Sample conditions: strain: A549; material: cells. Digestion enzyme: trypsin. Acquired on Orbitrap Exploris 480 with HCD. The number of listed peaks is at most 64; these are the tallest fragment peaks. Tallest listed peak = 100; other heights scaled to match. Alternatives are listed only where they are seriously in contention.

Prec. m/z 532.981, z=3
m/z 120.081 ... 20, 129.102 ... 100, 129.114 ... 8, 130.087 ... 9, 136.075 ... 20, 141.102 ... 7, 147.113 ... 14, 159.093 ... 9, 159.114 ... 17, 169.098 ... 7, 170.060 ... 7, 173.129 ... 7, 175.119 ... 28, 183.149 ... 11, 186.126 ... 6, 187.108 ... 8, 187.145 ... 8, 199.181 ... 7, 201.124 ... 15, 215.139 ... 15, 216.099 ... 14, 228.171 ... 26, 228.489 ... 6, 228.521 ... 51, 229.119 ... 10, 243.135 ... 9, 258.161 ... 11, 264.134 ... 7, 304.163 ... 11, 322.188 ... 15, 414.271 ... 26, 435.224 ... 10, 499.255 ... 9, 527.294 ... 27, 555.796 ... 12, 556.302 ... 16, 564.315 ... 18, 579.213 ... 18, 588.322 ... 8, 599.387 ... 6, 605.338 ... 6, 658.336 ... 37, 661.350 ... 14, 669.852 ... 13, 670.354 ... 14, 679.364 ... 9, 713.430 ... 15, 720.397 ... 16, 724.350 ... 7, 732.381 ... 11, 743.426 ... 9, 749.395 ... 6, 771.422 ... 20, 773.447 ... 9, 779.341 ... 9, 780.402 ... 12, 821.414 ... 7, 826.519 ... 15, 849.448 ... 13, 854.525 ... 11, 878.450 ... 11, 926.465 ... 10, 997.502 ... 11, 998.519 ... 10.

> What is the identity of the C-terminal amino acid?
Lysine, symbol K.

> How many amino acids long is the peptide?
Number of residues: 13.

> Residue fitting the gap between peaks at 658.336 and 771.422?
The observed gap, 113.086, agrees with the residue mass of leucine or isoleucine (L/I), 113.084.

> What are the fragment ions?
147.11 -> y1 +K, 159.11 -> y3++ +GL, 414.27 -> y4 +P, 599.39 -> y5 +K(cam), 713.43 -> y6 +N, 826.52 -> y7 +L, 527.29 -> b4, 658.34 -> b5 +M, 771.42 -> b6 +I, 129.10 -> y1-H2O, 130.09 -> y1-NH3, 129.11 -> a1, 743.43 -> a6

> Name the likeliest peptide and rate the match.
RQLEMILNK(cam)PGLK - very likely, 90%

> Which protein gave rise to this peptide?
Aldo-keto reductase family 1 member C1 (AKR1C1, Q04828), residues 171 to 183 (other genes whose proteins hold it: 2).

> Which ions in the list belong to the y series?
y1, y3, y4, y5, y6 and y7.